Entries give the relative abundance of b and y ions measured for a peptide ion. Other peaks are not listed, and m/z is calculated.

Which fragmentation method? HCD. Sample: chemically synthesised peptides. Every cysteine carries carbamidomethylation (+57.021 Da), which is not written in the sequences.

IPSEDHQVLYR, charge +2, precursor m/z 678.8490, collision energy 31
622.307:100 y10++; 1146.554:20 y9; 573.781:13 y9++; 815.452:11 y6; 930.479:7 y7;
678.393:7 y5; 1243.607:7 y10; 175.119:6 y1; 451.266:5 y3; 1059.522:5 y8;
530.265:5 y8++; 550.335:4 y4; 338.182:4 y2; 465.743:3 y7++; 408.230:3 y6++;
211.144:2 b2

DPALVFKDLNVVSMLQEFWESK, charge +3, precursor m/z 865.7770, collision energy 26
1284.593:100 y10; 953.436:78 y7; 1113.594:53 b10; 397.208:50 b4; 1066.520:49 y8;
606.835:47 b11++; 825.378:47 y6; 496.277:44 b5; 284.124:43 b3; 1212.662:41 b11;
549.267:38 y4; 557.301:36 b10++; 696.335:35 y5; 1383.661:32 y11; 234.145:32 y2;
1197.561:27 y9; 363.187:24 y3; 699.885:18 b13++; 147.113:18 y1; 1311.731:16 b12;
643.345:14 b6; 999.551:14 b9; 213.087:14 b2; 656.369:13 b12++; 1100.061:13 y18++;
950.498:12 b17++; 1156.603:12 y19++; 1050.527:8 y17++; 443.737:5 b8++; 771.440:5 b7

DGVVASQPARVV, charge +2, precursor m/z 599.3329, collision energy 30
272.124:100 b3; 541.346:96 y5; 827.473:79 y8; 756.436:61 y7; 926.542:40 y9;
371.193:26 b4; 669.404:17 y6; 442.230:11 b5; 414.240:10 y8++; 173.056:8 b2;
373.256:5 y3; 463.775:4 y9++; 529.262:4 b6; 217.155:3 y2; 981.511:2 b10;
444.293:2 y4; 491.259:2 b10++; 118.086:2 y1; 378.722:2 y7++; 657.320:2 b7;
1080.580:1 b11; 335.206:1 y6++; 1025.610:1 y10; 754.373:1 b8

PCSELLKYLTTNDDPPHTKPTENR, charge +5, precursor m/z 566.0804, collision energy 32
588.810:100 y10++; 392.876:44 y10+++; 540.283:34 y9++; 616.305:24 y5; 491.757:20 y8++;
700.333:14 b6; 587.249:13 b5; 258.091:12 b2; 474.165:11 b4; 308.656:11 y5++;
845.448:9 y7; 496.250:8 b8++; 360.525:8 y9+++; 289.162:8 y2; 760.858:7 y13++;
175.119:6 y1; 744.400:6 y6; 328.174:5 y8+++; 519.252:5 y4; 828.428:5 b7;
552.792:5 b9++; 825.888:4 b14++; 418.204:3 y3; 646.323:3 y11++; 703.837:3 y12++;
768.374:2 b13++; 1079.559:2 y9; 982.506:2 y8; 861.906:2 y15++; 991.470:2 b17++;
991.492:2 b8; 1104.576:2 b9; 811.382:2 y14++; 260.130:1 y4++; 431.218:1 y11+++;
710.861:1 b12++; 423.227:1 y7++; 574.940:1 y15+++

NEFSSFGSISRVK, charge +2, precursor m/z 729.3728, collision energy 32
244.093:100 b2; 1067.584:90 y10; 746.452:83 y7; 980.552:58 y9; 391.161:52 b3;
1214.653:49 y11; 893.520:44 y8; 607.830:36 y11++; 689.430:19 y6; 489.314:19 y4;
602.398:12 y5; 672.351:11 y12++; 534.296:9 y10++; 478.193:9 b4; 490.780:8 y9++;
147.113:7 y1; 402.282:5 y3; 447.264:5 y8++; 246.181:4 y2; 1212.564:4 b11;
565.225:2 b5; 373.730:1 y7++

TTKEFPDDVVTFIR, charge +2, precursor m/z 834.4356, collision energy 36
1061.563:100 y9; 1208.631:40 y10; 734.456:26 y6; 849.483:25 y7; 1337.674:23 y11;
460.240:22 b4; 175.119:14 y1; 964.510:10 y8; 607.309:4 b5; 536.319:4 y4;
635.388:3 y5; 1465.769:3 y12; 733.388:3 y12++; 203.103:3 b2; 331.198:2 b3

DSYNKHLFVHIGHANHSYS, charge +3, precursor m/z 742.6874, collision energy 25
621.307:100 b10++; 677.849:92 b11++; 809.897:83 y14++; 810.408:78 b14++; 872.365:74 y8;
935.958:54 b16++; 269.113:45 y2; 985.449:37 y9; 867.429:36 b15++; 979.474:36 b17++;
561.757:35 y10++; 493.228:31 y9++; 684.826:31 y12++; 930.966:26 y16++; 1104.547:22 b9;
873.945:21 y15++; 741.368:20 y13++; 774.889:20 b13++; 611.292:19 y11++; 356.145:18 y3;
858.410:16 b7; 815.343:15 y7; 706.359:15 b12++; 1221.576:12 y11; 552.777:11 b9++;
106.050:8 y1

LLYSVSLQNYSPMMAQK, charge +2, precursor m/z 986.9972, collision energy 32
705.342:100 y6; 792.374:62 y7; 792.381:62 y14++; 227.175:55 b2; 1397.655:45 y12;
1069.480:40 y9; 955.438:34 y8; 1197.539:32 y10; 346.208:28 y3; 477.249:27 y4;
1310.623:19 y11; 390.239:18 b3; 275.171:14 y2; 147.113:12 y1; 1496.724:8 y13;
1496.745:8 b13; 1583.756:7 y14; 663.371:6 b6; 608.289:2 y5; 576.339:2 b5

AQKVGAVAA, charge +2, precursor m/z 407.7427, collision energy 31
161.092:100 y2; 555.325:60 b6; 654.393:41 b7; 615.382:30 y7; 200.103:26 b2;
328.198:11 b3; 484.288:5 b5; 278.166:5 b6++

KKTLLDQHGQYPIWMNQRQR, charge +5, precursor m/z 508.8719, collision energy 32
509.754:100 y7++; 614.822:26 y9++; 656.854:24 b11++; 575.322:23 b10++; 566.296:21 y8++;
129.102:14 b2++; 416.714:14 y6++; 511.293:6 b9++; 175.119:5 y1; 410.217:5 y9+++;
383.884:2 b10+++; 351.194:2 y5++; 696.354:2 y10++; 257.197:2 b2; 788.894:2 y12++;
652.980:2 y15+++; 571.951:2 y13+++; 303.178:1 y2; 705.380:1 b12++; 482.782:1 b8++;
570.310:1 b14+++; 341.198:1 b9+++; 340.172:1 y7+++; 507.258:1 y11+++; 438.238:1 b11+++;
761.922:1 b13++; 471.329:1 b4; 857.423:1 y13++; 699.440:1 b6; 690.674:1 y16+++;
464.572:1 y10+++; 832.421:1 y6; 350.224:1 b6++; 760.383:1 y11++; 294.172:1 y4++;
459.279:1 y3; 358.245:1 b3; 230.143:1 y3++; 292.710:1 b5++

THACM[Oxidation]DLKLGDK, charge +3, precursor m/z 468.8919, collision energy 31
239.114:100 b2; 583.781:90 y10++; 432.245:62 y4; 337.216:60 y6++; 147.113:47 y1;
732.244:35 b6; 319.161:32 y3; 560.340:30 y5; 310.151:27 b3; 548.262:22 y9++;
629.781:18 b11++; 673.424:13 y6; 652.310:12 y11++; 935.487:11 y8; 788.451:11 y7;
572.268:10 b10++; 280.674:9 y5++; 366.626:8 b6++